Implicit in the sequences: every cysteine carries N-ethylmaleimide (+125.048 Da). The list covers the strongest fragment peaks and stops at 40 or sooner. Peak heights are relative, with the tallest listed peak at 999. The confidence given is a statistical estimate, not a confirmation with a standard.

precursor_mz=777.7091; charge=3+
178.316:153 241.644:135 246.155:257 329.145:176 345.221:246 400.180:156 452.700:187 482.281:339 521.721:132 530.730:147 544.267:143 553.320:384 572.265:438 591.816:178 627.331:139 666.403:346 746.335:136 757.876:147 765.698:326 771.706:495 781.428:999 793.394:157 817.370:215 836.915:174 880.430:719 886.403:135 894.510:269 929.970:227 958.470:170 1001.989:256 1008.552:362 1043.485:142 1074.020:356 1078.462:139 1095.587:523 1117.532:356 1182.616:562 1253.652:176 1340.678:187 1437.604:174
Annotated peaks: [(241.644, "y4++"), (246.155, "y2"), (329.145, "b4"), (345.221, "y3"), (482.281, "y4"), (544.267, "a7"), (553.320, "y5"), (572.265, "b7"), (591.816, "y11++"), (627.331, "y12++"), (666.403, "y6"), (746.335, "b9"), (757.876, "y15++"), (771.706, "precursor-H2O+++"), (781.428, "y7"), (793.394, "y16++"), (817.370, "b10"), (836.915, "y17++"), (880.430, "y18++"), (894.510, "y8"), (929.970, "y19++"), (958.470, "y20++"), (1001.989, "y21++"), (1008.552, "y9"), (1043.485, "b23++"), (1074.020, "y23++"), (1078.462, "b13"), (1095.587, "y10"), (1117.532, "y24++"), (1182.616, "y11"), (1253.652, "y12"), (1340.678, "y13"), (1437.604, "b17")]
Leading candidate: PSGSSGVSSASSSASSNIDLAHVAR
Probability correct: 99%
Elemental formula: C93H155N31O39 | Protein: Hst3 protein (FGENESH: predicted gene_3.49, A0A0K3CAR2) | Order taken from the database: G3-S4, A24-R25

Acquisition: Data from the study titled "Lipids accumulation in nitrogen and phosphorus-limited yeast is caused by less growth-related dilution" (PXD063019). The study covers Yarrowia lipolytica and Rhodotorula toruloides. Proteins were proteolysed with trypsin. Peptides were fragmented with HCD.